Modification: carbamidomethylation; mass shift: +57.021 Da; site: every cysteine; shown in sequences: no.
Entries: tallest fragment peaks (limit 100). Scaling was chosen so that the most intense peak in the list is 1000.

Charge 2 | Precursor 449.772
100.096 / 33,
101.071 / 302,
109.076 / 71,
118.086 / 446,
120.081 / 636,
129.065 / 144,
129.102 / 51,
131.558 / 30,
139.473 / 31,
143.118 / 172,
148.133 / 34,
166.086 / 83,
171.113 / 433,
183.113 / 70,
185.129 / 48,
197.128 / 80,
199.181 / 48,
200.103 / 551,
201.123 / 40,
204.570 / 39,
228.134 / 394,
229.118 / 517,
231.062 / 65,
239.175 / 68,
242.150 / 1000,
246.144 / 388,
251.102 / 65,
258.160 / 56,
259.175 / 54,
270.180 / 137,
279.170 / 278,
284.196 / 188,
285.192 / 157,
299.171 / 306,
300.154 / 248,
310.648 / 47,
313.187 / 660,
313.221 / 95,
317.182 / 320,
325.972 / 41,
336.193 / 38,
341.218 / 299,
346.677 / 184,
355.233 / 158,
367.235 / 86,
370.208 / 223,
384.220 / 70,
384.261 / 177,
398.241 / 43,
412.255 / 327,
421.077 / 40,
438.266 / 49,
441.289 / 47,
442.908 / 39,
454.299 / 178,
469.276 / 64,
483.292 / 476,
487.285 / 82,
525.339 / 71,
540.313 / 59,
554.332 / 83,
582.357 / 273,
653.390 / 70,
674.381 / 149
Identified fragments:
m/z 118.086: y1 +V
m/z 246.144: y2 +Q
m/z 317.182: y3 +A
m/z 487.285: y5 +AV
m/z 129.065: b2 +GA
m/z 242.150: b3 +L
m/z 313.187: b4 +A
m/z 412.255: b5 +V
m/z 483.292: b6 +A
m/z 582.357: b7 +V
m/z 228.134: y2-H2O
m/z 229.118: y2-NH3
m/z 299.171: y3-H2O
m/z 300.154: y3-NH3
m/z 398.241: y4-H2O
m/z 101.071: a2
m/z 285.192: a4
m/z 384.261: a5
m/z 143.118: int. AV-CO
m/z 171.113: int. AV
m/z 185.129: int. AL
m/z 200.103: int. AQ
m/z 270.180: int. VAV
m/z 284.196: int. LAV
m/z 341.218: int. AVAV
m/z 355.233: int. ALAV
m/z 370.208: int. AVAQ
Sequence: GALAVAVAQV
Match confidence: 99%
Alternatives: none
Modified residues: none; Elemental formula: C40H71N11O12; Bond coverage: 8 of 9; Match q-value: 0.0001; Protein match: Pulmonary surfactant-associated protein B (SFTPB, P07988); Precursor neutral mass: 897.529 Da; Cleavage: one end was not made by the enzyme

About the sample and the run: The sample was sourced from Homo sapiens. The sample: material: tracheal aspirate; clinical group: intubated premature infant with lung injury. Proteins were digested with trypsin. MS/MS on Q Exactive, fragmentation by HCD.